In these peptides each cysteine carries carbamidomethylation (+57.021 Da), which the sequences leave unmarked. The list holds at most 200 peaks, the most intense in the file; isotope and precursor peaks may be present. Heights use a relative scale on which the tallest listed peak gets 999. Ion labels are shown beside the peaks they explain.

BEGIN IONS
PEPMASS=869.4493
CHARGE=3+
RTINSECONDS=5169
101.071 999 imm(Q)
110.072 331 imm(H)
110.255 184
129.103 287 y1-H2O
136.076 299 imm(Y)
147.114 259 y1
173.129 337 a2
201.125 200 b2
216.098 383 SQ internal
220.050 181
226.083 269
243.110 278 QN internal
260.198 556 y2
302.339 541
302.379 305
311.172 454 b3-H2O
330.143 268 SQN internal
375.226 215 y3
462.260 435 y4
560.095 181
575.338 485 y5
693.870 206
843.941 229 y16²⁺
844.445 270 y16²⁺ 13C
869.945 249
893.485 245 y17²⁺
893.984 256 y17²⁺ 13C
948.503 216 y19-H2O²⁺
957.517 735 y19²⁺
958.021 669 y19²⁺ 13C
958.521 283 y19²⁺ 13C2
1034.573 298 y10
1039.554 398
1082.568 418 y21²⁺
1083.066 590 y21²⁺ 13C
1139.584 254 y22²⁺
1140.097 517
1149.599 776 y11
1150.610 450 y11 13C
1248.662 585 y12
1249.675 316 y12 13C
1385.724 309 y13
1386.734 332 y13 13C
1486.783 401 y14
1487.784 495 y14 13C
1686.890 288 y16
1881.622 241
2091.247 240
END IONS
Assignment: LSQNSYGAVTVTHVDTSTAVLSDLK (prob. 99%)
Error: +1.0 ppm
Backbone bonds with an ion: 16 of 24
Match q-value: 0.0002
Protein match: Alanine--glyoxylate aminotransferase 1 (AGX1, P43567)
Location: 133-157
Taxon: Saccharomyces cerevisiae

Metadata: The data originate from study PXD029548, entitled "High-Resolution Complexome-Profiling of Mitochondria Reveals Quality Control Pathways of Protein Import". The sample was taken from Saccharomyces cerevisiae. Conditions of this sample: material: isolated mitochondria; extract: digitonin-solubilised protein complexes, blue native gel slice; fraction: gel slice 113. Proteolysis was carried out with trypsin. The mass spectrometer used for acquisition was Orbitrap Exploris 480.